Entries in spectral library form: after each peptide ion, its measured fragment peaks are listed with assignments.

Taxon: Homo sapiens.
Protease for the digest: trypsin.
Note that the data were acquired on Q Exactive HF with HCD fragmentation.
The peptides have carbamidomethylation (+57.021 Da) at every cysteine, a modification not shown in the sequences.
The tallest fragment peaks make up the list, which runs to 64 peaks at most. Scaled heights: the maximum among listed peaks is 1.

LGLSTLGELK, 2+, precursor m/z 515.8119
- mz=120.081 int=0.16
- mz=125.060 int=0.12
- mz=125.071 int=0.13
- mz=129.102 int=0.28 [y1-H2O]
- mz=130.065 int=0.10
- mz=130.086 int=0.15 [y1-NH3]
- mz=133.086 int=0.70
- mz=136.076 int=0.30
- mz=143.118 int=0.25 [a2]
- mz=147.113 int=0.21 [y1]
- mz=151.097 int=0.13
- mz=155.070 int=0.42
- mz=159.092 int=0.14
- mz=160.043 int=0.06
- mz=170.060 int=0.06
- mz=171.113 int=0.41 [b2]
- mz=173.081 int=0.07
- mz=173.128 int=0.08
- mz=175.097 int=0.10
- mz=175.119 int=0.37
- mz=177.112 int=0.18
- mz=178.053 int=0.18
- mz=187.144 int=0.75
- mz=199.097 int=0.15
- mz=201.123 int=0.14
- mz=206.102 int=0.09
- mz=210.025 int=0.17
- mz=215.139 int=0.18
- mz=239.150 int=0.09
- mz=243.122 int=0.12
- mz=249.160 int=0.13
- mz=256.145 int=0.22
- mz=258.145 int=0.07 [internal GLS]
- mz=258.160 int=0.08
- mz=260.197 int=0.32 [y2]
- mz=261.133 int=0.07
- mz=284.139 int=0.23
- mz=284.160 int=0.08
- mz=284.196 int=0.08 [b3]
- mz=287.150 int=0.09
- mz=290.146 int=0.10
- mz=300.155 int=0.14 [internal LGE]
- mz=304.018 int=0.07
- mz=305.159 int=0.29
- mz=331.175 int=0.06
- mz=371.228 int=0.10 [b4]
- mz=408.206 int=0.39
- mz=446.261 int=0.36 [y4]
- mz=455.248 int=0.11
- mz=499.275 int=0.54
- mz=501.018 int=0.85
- mz=532.272 int=0.43
- mz=559.344 int=0.25 [y5]
- mz=660.393 int=0.39 [y6]
- mz=694.376 int=0.06
- mz=718.351 int=0.44
- mz=729.412 int=0.07 [y7-H2O]
- mz=747.425 int=1.00 [y7]
- mz=751.437 int=0.12
- mz=752.439 int=0.18
- mz=815.404 int=0.55
- mz=860.509 int=0.27 [y8]
- mz=899.517 int=0.06 [y9-H2O]
- mz=917.529 int=0.76 [y9]
Match confidence: 99%